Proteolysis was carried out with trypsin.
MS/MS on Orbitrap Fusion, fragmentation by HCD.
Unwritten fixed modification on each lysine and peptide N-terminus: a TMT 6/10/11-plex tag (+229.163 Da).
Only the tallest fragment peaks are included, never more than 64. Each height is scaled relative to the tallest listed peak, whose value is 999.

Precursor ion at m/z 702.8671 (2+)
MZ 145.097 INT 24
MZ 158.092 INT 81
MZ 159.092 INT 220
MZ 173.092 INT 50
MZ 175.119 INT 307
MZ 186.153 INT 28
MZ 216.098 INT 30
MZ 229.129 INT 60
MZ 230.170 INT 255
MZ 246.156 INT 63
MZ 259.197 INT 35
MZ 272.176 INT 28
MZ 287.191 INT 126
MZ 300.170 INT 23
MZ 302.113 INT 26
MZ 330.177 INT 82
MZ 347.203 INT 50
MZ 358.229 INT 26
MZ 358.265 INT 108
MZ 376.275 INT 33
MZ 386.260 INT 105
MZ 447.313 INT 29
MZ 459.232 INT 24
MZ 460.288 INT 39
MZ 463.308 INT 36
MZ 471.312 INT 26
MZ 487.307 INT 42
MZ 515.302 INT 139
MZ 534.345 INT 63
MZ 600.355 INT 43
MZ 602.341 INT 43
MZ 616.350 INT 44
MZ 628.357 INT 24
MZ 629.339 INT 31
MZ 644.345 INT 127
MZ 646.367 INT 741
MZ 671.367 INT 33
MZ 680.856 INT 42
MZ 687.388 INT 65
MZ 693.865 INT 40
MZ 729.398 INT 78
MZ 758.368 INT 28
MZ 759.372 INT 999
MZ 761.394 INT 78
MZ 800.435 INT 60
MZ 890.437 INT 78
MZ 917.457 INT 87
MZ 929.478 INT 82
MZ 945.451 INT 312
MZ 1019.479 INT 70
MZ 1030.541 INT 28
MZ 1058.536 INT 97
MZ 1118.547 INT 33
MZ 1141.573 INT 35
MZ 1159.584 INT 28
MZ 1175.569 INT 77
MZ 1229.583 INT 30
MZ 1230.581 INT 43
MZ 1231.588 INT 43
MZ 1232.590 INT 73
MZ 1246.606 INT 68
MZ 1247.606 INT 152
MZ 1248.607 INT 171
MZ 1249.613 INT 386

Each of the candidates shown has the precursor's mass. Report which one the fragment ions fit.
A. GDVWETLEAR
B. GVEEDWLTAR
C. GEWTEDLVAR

The answer is B. b and y ions matched in the spectrum: 7 for A, 17 for B and 5 for C.

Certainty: 0.99
Fragment assignments: {"b(5)": 759.372, "y(5)": 646.367, "b(6)": 945.451, "y(1)": 175.119, "whole tag": 230.170, "imm. W": 159.092, "b(3)": 515.302, "b(4)": 644.345, "b(1)": 287.191, "a(2)": 358.265, "b(2)": 386.260, "b(7)": 1058.536, "a(6)": 917.457, "y(3)-NH3": 330.177, "y(1)-NH3": 158.092, "y(6)": 761.394, "y(7)": 890.437, "y(8)": 1019.479, "y(2)": 246.156, "y(2)-NH3": 229.129, "int. TA": 173.092, "y(3)": 347.203, "a(4)": 616.350, "a(3)": 487.307, "p-H2O^2+": 693.865, "y(4)": 460.288, "a(1)": 259.197, "b(8)-H2O": 1141.573, "y(9)": 1118.547, "y(5)-NH3": 629.339, "a(7)": 1030.541, "b(8)": 1159.584, "int. WL-CO": 272.176, "int. DW": 302.113, "int. TA-CO": 145.097, "y(5)-H2O": 628.357, "int. WL": 300.170}